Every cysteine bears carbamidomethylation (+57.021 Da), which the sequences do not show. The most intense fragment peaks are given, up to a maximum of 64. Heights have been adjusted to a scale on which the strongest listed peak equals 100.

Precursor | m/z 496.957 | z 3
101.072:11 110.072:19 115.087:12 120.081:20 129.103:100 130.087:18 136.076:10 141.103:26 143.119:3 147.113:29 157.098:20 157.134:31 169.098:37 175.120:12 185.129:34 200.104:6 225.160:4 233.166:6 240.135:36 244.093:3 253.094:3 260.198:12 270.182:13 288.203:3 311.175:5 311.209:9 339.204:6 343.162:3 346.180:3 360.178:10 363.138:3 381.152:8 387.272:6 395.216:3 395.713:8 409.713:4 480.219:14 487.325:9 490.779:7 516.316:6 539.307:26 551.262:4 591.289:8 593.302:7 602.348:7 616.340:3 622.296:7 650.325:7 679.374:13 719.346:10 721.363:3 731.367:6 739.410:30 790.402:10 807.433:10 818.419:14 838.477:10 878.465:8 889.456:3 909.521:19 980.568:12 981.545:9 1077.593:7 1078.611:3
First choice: GVIAAPAAVHDQVIK
Reliability: 99%
Theoretical neutral mass: 1487.8460 Da; Protein's organism: Neurospora crassa; Measured neutral mass: 1487.849 Da; Residues whose order the peaks leave open: G1-V2, Q12-V13
Peak annotations:
m/z 129.10: a_2
m/z 169.10: internal AP
m/z 240.14: internal AAP
m/z 185.13: internal IA
m/z 157.13: internal IA-CO
m/z 739.41: y_6
m/z 147.11: y_1
m/z 141.10: internal AP-CO
m/z 539.31: y_10++
m/z 157.10: b_2
m/z 110.07: immonium H
m/z 909.52: y_8
m/z 130.09: y_1-NH3
m/z 480.22: internal VHDQ
m/z 270.18: b_3
m/z 980.57: y_9
m/z 260.20: y_2
m/z 101.07: immonium Q
m/z 838.48: y_7
m/z 487.33: y_4
m/z 591.29: internal PAAVHD
m/z 381.15: internal HDQ
m/z 1077.59: y_10
m/z 602.35: y_5
m/z 490.78: y_9++
m/z 339.20: internal PAAV
m/z 253.09: internal HD
m/z 244.09: internal DQ
m/z 343.16: internal DQV

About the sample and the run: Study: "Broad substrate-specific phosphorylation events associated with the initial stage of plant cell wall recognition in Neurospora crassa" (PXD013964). The sample comes from Neurospora crassa. Recorded for this sample: strain: FGSC 2489; genotype: wild type; medium: Vogel's salts, pre-grown on 2% sucrose; treatment: cellobiose; dose: 0.5%; time: 2 minute. Enzyme used for proteolysis: trypsin. Spectra were acquired on Q Exactive.